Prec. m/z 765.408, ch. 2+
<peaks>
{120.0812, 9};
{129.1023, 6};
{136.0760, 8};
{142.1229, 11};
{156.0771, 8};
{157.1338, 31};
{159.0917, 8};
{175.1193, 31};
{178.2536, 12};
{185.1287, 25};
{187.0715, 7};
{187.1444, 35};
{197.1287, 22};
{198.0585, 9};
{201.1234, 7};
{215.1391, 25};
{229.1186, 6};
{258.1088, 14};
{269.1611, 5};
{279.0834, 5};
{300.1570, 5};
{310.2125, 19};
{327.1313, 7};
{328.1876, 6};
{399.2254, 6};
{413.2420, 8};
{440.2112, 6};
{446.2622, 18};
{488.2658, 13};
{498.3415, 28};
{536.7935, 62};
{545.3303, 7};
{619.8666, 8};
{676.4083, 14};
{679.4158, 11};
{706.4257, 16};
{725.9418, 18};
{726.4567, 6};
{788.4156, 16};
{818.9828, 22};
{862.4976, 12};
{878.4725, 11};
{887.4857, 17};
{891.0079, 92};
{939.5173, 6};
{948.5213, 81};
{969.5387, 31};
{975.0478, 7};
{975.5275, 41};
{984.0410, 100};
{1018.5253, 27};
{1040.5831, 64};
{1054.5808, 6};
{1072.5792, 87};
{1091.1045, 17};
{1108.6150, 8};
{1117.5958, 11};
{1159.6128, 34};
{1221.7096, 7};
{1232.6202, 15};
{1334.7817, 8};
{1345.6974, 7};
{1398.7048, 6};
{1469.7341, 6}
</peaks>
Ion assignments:
y1: 175.1193
y6: 706.4257
y8: 878.4725
y9: 975.5275
y9^2+: 488.2658
y10: 1072.5792
y10^2+: 536.7935
y11: 1159.6128
b2: 187.0715
b3: 258.1088
b5-H2O: 440.2112
internal DLA: 300.1570
Imm-F: 120.0812
Match: EGALSPPGDLASLFR, probability 90%
PTMs: none; Chemical formula: C68H108N18O22; Intensity explained: 26%; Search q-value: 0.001; Observed mass: 1528.801 Da; Stretches of unproven order: E1-G2, G8-D9, L10-F14
Another precursor seems to contribute: ALLDVMVNEVGLEK, 2+, precursor 765.42. Ions: b2 185.1287, b4 413.2420, y4 446.2622, y5 545.3303, y7 788.4156, y8 887.4857, y9 1018.5253, y10 1117.5958, y11 1232.6202, y12 1345.6974

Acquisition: The analysed material came from Moorella thermoacetica ATCC 39073. Sample details: strain: ATCC 39073. The proteins underwent trypsin digestion. Fragment spectra were generated by HCD and measured on Orbitrap Fusion Lumos.